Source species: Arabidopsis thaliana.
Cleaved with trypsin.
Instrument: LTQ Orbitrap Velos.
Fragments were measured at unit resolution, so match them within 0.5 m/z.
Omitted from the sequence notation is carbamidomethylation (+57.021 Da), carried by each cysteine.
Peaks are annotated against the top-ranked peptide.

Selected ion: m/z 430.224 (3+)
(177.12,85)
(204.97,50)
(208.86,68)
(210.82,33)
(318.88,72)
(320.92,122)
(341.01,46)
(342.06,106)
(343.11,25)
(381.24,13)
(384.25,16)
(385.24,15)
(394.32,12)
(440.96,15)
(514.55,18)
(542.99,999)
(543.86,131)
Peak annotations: y9 2+ 542.99, b2 +GF 204.97, a2 177.12
Putative peptide: GFGFITFDEKK
Est. probability: 90%
Modifications: none | Bond coverage: 1 of 10 | Precursor neutral mass: 1287.650 Da | Stretches of unproven order: G1-F2, G3-K11